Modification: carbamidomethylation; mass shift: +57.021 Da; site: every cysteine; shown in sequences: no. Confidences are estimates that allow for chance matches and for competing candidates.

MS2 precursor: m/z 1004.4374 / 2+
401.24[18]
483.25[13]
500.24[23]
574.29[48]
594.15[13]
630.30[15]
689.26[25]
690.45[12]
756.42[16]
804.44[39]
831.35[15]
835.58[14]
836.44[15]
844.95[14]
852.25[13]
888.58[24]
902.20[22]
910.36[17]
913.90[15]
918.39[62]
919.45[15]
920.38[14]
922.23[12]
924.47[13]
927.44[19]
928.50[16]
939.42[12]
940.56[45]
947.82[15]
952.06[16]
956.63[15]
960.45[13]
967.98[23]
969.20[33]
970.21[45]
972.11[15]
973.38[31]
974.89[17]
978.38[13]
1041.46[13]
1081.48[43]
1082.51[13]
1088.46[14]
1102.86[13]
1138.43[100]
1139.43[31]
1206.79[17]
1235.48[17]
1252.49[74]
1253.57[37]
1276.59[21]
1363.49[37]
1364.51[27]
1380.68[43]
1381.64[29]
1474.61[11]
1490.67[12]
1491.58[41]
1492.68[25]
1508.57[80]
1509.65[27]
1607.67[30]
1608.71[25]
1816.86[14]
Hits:
- TNNAVQQNGYNDDGNEVR [0.99]
Modified residues: none | Precursor mass error: -3.8 ppm | From protein: Outer-membrane porin D (oprQ, Q88R66) | Location: 412-429 | Protein's organism: Pseudomonas putida
Peak annotations:
m/z 574.29: y5+
m/z 689.26: y6+
m/z 918.39: y8+
m/z 1081.48: y9+
m/z 1138.43: y10+
m/z 1252.49: y11+
m/z 1380.68: y12+
m/z 1508.57: y13+
m/z 1607.67: y14+
m/z 401.24: b4+
m/z 500.24: b5+
m/z 756.42: b7+
m/z 927.44: b9+
m/z 1491.58: b14+
m/z 1235.48: y11-NH3+
m/z 1363.49: y12-NH3+
m/z 1490.67: y13-H2O+
m/z 483.25: b5-NH3+
m/z 910.36: b9-NH3+
m/z 1474.61: b14-NH3+
m/z 804.44: y7+ or y14++
m/z 690.45: y6+ M+1
m/z 919.45: y8+ M+1
m/z 1082.51: y9+ M+1
m/z 1139.43: y10+ M+1
m/z 1253.57: y11+ M+1
m/z 1364.51: y12-NH3+ M+1
m/z 1381.64: y12+ M+1
m/z 1492.68: b14+ M+1
m/z 1509.65: y13+ M+1
m/z 1608.71: y14+ M+1

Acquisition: Sample origin: Pseudomonas putida KT2440. Recorded for this sample: strain: KT2440; material: PHA granules; medium: M63 nitrogen-limited minimal medium with 15 mM sodium octanoate; time: 24 hours; extract: sucrose gradient granule isolation. Cleavage enzyme: trypsin. Instrument: LTQ Orbitrap Velos (fragmentation by CID). Fragments were measured at unit resolution, so match them within 0.5 m/z.